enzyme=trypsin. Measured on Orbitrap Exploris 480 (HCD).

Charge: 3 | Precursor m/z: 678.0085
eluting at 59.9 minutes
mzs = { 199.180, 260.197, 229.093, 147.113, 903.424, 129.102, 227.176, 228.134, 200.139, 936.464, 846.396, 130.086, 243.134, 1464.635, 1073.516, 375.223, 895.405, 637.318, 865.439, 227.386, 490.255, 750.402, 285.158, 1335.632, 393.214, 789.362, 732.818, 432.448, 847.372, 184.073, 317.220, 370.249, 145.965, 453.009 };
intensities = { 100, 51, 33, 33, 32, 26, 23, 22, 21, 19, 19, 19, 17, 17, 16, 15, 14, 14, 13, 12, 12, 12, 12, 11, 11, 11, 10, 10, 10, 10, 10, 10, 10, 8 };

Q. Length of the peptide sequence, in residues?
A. Residue count: 17.

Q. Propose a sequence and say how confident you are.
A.
1) ILNNLEFDHADIFDDLK	0.99

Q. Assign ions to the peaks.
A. y1-18 = 129.102, y1-17 = 130.086, y1 = 147.113, a2 = 199.180, LN-28 internal = 200.139, b2 = 227.176, LN internal = 228.134, NN internal = 229.093, LE internal = 243.134, y2 = 260.197, y3 = 375.223, y4 = 490.255, y5 = 637.318, y6 = 750.402, y13^2 = 789.362, y14^2 = 846.396, y7 = 865.439, y15^2 = 903.424, y8 = 936.464, y9 = 1073.516, y11 = 1335.632, y12 = 1464.635

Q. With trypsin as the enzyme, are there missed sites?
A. No missed sites.